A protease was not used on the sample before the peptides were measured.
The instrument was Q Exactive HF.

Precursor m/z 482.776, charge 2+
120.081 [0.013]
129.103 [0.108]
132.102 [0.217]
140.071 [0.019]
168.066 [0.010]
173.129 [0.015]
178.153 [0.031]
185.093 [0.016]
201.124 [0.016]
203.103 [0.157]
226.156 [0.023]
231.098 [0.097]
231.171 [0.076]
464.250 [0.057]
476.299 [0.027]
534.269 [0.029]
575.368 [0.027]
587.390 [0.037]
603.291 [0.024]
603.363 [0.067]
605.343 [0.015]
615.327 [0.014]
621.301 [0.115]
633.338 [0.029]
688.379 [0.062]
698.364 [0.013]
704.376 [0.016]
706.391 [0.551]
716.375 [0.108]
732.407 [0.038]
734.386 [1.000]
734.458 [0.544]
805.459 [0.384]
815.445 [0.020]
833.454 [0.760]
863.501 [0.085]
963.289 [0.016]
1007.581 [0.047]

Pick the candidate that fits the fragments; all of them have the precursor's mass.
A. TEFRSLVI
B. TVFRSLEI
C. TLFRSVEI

A - TEFRSLVI. Looking at matched b and y ions, we get 10 for A, 4 for B and 4 for C.

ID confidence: secure, 99%
Fragment ions: [(120.081, "Imm-F"), (132.102, "y1"), (173.129, "int. SL-CO"), (201.124, "int. SL"), (203.103, "a2"), (231.098, "b2"), (231.171, "y2"), (534.269, "b4"), (587.390, "y5"), (603.291, "b5-H2O"), (621.301, "b5"), (706.391, "a6"), (716.375, "b6-H2O"), (734.386, "b6"), (734.458, "y6"), (805.459, "a7"), (815.445, "b7-H2O"), (833.454, "b7"), (863.501, "y7")]